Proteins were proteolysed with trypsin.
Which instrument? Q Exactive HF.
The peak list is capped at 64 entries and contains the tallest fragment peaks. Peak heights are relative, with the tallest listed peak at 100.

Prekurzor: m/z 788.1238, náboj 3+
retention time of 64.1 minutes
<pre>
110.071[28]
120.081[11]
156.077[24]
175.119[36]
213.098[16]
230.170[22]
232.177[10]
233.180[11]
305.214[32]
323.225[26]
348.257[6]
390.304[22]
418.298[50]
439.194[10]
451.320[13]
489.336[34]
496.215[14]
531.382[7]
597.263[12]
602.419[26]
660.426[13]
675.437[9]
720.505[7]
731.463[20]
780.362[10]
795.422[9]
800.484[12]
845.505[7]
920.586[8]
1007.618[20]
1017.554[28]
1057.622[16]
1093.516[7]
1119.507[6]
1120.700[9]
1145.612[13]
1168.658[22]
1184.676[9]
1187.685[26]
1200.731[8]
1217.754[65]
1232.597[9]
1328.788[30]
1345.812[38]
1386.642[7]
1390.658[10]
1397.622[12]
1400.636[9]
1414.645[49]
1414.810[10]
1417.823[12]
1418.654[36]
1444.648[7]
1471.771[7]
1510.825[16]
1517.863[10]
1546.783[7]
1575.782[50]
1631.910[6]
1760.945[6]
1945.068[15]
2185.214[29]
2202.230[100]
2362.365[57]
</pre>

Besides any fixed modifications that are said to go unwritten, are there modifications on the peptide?
Yes, specifically a TMTpro tag on the N-terminus and a TMTpro tag on K15.

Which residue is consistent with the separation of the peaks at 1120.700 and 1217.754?
The spacing comes out at 97.054. That corresponds to proline (P), residue mass 97.053.

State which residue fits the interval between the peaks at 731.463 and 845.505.
A residue mass of 114.043, that of asparagine (N), matches the observed gap of 114.042.

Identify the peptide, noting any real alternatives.
[+304.2071]-IAIENGDQPLSAELK[+304.2071]R
ID confidence: confident
Other candidates: n/a

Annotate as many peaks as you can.
1217.754: y8
2362.365: parent
418.298: b1
1345.812: y9
175.119: y1
489.336: b2
305.214: cleaved tag
1328.788: y9-NH3
1017.554: b7
602.419: b3
390.304: a1
1007.618: y6
731.463: b4
1945.068: y15
1145.612: b8
1517.863: y11
1120.700: y7
675.437: int. ELK[+304.2071]
1200.731: y8-NH3
920.586: y5
845.505: b5
720.505: y3
1760.945: y13
1631.910: y12

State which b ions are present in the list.
b1, b2, b3, b4, b5, b7 and b8.

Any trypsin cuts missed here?
1, C-terminal to K15.

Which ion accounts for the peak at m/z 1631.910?
m/z 1631.910 = y12; the last 12 residues (NGDQPLSAELKR), charge 1+.

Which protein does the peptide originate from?
Son of sevenless homolog 1 (Drosophila) (Sos1, A6H9Q3), residues 661 to 676.